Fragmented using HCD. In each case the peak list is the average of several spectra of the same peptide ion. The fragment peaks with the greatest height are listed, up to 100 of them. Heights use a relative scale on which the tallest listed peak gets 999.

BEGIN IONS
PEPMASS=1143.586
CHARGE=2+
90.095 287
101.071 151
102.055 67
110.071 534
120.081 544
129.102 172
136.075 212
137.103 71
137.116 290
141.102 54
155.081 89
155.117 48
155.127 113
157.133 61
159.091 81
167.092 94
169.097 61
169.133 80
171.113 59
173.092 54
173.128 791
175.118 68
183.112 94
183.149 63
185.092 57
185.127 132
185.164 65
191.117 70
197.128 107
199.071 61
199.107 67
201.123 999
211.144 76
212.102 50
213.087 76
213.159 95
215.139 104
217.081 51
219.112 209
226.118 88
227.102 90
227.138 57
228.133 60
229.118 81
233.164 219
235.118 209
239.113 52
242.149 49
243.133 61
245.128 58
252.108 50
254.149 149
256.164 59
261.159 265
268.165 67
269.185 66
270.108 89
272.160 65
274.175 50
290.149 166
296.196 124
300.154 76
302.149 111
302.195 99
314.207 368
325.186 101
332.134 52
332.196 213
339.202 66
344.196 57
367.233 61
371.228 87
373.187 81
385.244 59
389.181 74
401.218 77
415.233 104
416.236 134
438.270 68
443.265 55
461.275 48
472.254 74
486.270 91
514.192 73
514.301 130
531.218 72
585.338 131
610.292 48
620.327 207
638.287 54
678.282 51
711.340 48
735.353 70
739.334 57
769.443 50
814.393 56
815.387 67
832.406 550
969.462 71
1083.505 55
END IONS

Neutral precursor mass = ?
It is 2285.157 Da, since (m/z − 1.00728) × 2 gives that value.

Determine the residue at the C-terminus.
Lysine (K).

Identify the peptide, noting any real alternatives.
TVLFAALTGSLENHPDGFNFK(+8.01)
Chance of being right: 99%

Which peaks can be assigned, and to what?
y1+ 155.127 | y2+ 302.195 | y3+ 416.236 | y5+ 620.327 | y6+ 735.353 | y7+ 832.406 | y8+ 969.462 | y9+ 1083.505 | b2+ 201.123 | b3+ 314.207 | b4+ 461.275 | y1-H2O+ 137.116 | y7-H2O+ 814.393 | y7-NH3+ 815.387 | b2-H2O+ 183.112 | b3-H2O+ 296.196 | b4-H2O+ 443.265 | b5-H2O+ 514.301 | b6-H2O+ 585.338 | a2+ 173.128 | int AL-CO 157.133 | int PD-CO 185.092 | int AL 185.127 | int VL-CO 185.164 | int FA-CO 191.117 | int LT-H2O 197.128 | int PD 213.087 | int VL 213.159 | int LT 215.139 | int FA 219.112 | int LF-CO 233.164 | int HP 235.118 | int LE 243.133 | int NH 252.108 | int LTG-H2O 254.149 | int AAL 256.164 | int LF 261.159 | int PDG 270.108 | int LTG 272.160 | int FAA 290.149 | int LFA 332.196 | int PDGFN 531.218 | int PDGFNF 678.282 | imm. E 102.055 | imm. H 110.071 | imm. F 120.081

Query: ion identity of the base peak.
The peak at m/z 201.123 is assigned to b2+, which represents the first 2 residues (TV), charge 1+.